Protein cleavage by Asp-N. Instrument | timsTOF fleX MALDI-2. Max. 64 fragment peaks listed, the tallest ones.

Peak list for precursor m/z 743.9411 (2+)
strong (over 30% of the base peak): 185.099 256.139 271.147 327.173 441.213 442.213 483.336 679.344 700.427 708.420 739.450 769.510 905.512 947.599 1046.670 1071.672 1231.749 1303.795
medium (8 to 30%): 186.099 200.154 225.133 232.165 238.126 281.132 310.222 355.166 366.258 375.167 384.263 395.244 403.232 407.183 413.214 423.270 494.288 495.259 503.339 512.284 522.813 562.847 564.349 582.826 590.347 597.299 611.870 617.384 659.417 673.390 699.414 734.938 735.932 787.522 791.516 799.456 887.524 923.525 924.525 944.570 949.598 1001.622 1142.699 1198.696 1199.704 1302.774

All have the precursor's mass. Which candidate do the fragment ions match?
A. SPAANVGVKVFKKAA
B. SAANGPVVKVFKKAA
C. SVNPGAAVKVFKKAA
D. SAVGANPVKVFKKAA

A, SPAANVGVKVFKKAA.

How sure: secure, 99%
Fragment annotation: 384.263 = internal VGVK, 413.214 = a5+, 441.213 = b5+, 564.349 = y5+, 597.299 = b7+, 679.344 = b8-NH3+, 699.414 = b14++, 700.427 = y14++, 734.938 = precursor-H2O++, 791.516 = y7+, 905.512 = b10-H2O+, 923.525 = b10+, 924.525 = b10+ M+1, 947.599 = y9+, 1046.670 = y10+, 1198.696 = b12+, 1231.749 = y12+, 1302.774 = y13+